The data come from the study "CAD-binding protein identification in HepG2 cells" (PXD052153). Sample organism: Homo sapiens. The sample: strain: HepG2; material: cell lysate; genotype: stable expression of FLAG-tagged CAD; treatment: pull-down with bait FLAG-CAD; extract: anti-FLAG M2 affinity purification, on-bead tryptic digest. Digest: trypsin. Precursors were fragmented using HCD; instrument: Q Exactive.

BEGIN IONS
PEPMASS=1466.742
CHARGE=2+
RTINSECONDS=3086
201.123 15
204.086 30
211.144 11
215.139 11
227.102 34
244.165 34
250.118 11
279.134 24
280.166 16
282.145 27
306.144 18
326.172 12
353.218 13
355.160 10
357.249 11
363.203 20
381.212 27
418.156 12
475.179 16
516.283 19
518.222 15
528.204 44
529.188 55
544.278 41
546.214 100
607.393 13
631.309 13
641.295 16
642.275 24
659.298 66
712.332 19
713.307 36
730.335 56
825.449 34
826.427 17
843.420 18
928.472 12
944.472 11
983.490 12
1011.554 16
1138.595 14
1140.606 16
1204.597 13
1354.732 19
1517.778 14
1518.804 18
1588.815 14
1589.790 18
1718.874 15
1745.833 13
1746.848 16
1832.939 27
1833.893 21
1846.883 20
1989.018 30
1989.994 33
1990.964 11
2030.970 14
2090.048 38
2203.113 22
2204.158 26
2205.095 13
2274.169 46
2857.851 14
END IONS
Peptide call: SGTD[+57.0215]GAIALTGVDEAYTLEEFQHLLPK, probability 35%; [+57.0215]-SGTDGAIALTGVDEAYTLEEFQHLLPK, probability 15%
Too few site-determining ions to place the modification firmly.
Ions assigned for the first candidate:
244.165: y2
357.249: y3
607.393: y5
1011.554: y8
1140.606: y9
1354.732: y11
1517.778: y12
1588.815: y13
1989.018: y17
2090.048: y18
2203.113: y19
2274.169: y20
418.156: b4
475.179: b5
546.214: b6
659.298: b7
730.335: b8
843.420: b9
944.472: b10
528.204: b6-H2O
641.295: b7-H2O
712.332: b8-H2O
983.490: b11-H2O
518.222: a6
211.144: int. LP
215.139: int. LT